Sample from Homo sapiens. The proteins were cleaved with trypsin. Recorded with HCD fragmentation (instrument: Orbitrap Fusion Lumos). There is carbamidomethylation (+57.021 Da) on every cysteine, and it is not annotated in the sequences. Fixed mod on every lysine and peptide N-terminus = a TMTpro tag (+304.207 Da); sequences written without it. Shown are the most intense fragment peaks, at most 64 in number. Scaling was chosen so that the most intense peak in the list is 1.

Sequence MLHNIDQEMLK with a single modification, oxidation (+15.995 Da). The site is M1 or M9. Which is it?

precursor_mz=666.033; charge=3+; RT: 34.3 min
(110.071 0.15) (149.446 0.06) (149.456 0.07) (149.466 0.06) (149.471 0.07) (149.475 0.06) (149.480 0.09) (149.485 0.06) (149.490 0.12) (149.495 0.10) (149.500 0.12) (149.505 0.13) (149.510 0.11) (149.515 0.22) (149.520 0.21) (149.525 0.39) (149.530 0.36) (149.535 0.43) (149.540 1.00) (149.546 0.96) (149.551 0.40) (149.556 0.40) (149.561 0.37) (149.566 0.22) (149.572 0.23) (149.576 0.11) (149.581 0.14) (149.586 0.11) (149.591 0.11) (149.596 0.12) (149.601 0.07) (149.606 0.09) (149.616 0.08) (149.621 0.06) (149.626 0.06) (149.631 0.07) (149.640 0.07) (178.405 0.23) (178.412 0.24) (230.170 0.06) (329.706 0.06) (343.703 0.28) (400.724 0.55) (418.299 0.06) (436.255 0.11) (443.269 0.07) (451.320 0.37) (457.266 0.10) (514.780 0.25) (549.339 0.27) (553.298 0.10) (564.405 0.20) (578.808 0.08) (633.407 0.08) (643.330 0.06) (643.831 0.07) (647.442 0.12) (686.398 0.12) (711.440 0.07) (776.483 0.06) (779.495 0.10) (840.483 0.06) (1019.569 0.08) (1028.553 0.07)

So it is M9: MLHNIDQEM(ox)LK. The observation of b3^2 at 343.703, b4^2 at 400.724 and b2 at 549.339 is consistent with M9 and inconsistent with M1.

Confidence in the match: 99%
Ions assigned: 400.72 [b4^2] | 451.32 [y1] | 343.70 [b3^2] | 549.34 [b2] | 514.78 [b6^2] | 564.41 [y2] | 110.07 [imm H] | 686.40 [b3] | 647.44 [y3-CH4SO] | 436.26 [b1] | 457.27 [b5^2] | 578.81 [b7^2] | 1019.57 [y6-CH4SO] | 711.44 [y3] | 1028.55 [b6] | 643.83 [b8^2 iso1] | 643.33 [b8^2] | 776.48 [y4-CH4SO] | 840.48 [y4]